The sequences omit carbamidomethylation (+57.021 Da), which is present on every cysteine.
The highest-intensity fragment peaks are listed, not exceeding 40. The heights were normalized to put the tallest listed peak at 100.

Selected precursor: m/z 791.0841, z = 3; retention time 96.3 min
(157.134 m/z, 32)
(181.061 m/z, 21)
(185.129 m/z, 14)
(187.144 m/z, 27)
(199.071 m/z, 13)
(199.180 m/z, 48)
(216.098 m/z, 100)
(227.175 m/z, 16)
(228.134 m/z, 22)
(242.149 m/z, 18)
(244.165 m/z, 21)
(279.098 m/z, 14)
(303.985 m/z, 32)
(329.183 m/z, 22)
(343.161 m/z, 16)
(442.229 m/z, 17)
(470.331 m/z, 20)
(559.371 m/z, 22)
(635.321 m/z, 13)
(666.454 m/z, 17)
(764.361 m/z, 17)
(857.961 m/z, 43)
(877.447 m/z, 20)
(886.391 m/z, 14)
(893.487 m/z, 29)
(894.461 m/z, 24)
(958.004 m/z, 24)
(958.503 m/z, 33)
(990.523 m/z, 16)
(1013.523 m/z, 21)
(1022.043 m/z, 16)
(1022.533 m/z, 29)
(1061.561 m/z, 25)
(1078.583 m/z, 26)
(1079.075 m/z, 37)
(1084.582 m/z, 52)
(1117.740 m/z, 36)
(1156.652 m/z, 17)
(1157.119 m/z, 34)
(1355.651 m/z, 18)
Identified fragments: y5 (635.32) | y6 +E (764.36) | y7 +L (877.45) | y8 +L (990.52) | y9 +A (1061.56) | y14^2 (857.96) | y15^2 +A (893.49) | y16^2 +E (958.00) | y17^2 +Q (1022.04) | y18^2 +L (1078.58) | b2 +SQ (216.10) | b3 +L (329.18) | y17-NH3^2 (1013.52) | b2-NH3 (199.07) | internal-LQEA (442.23) | y16^2 iso1 (958.50)
Putative peptide: SQLQEAPLEWKALLEMQQTK
ID confidence: very high, 99%
Mods: none
Chemical formula: C105H171N27O33S
Calculated mass: 2370.2253 Da
Error: +2.2 ppm
Bonds covered: 10 of 19
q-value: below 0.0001
From protein: Fibrinogen alpha chain (FGA, P02672)
Species: Bos taurus
Observed mass: 2370.230 Da
Residues whose order the peaks leave open: S1-Q2, P7-K11, M16-K20

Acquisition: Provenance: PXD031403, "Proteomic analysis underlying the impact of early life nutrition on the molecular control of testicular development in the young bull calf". Species of origin: Bos taurus. Holstein bull calves were fed a high or moderate plane of nutrition for the first 12 weeks of life. Testes parenchyma proteomes were compared to see how early life nutrition affects testicular development. Sample details: material: testes parenchyma. Protein digestion was performed with trypsin. Acquisition details: instrument Q Exactive, fragmentation HCD.